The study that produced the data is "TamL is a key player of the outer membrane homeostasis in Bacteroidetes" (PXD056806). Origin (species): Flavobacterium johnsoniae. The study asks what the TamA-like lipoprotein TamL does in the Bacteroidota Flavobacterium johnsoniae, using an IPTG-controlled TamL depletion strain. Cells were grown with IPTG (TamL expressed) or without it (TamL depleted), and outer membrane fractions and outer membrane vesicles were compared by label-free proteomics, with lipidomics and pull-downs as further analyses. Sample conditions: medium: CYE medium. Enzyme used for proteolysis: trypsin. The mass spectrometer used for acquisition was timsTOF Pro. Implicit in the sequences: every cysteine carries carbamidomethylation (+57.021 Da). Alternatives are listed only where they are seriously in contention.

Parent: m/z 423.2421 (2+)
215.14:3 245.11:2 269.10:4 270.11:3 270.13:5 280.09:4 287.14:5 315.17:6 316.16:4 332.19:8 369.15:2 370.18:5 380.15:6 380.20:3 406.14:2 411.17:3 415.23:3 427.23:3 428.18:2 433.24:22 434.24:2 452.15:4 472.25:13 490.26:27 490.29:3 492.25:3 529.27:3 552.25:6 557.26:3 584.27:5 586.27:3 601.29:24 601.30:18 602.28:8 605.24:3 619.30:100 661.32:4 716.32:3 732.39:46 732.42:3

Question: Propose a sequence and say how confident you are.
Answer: LLEGTQGK
Match confidence: very strong

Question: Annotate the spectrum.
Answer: 433.24 -> y_4 | 490.26 -> y_5 | 619.30 -> y_6 | 732.39 -> y_7 | 315.17 -> y_3-NH3 | 415.23 -> y_4-H2O | 472.25 -> y_5-H2O | 601.29 -> y_6-H2O | 602.28 -> y_6-NH3 | 287.14 -> int GTQ

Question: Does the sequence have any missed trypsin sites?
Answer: Zero missed sites.

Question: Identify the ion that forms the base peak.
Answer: The signal at m/z 619.30 is annotated y_6: the last 6 residues (EGTQGK), charge 1+.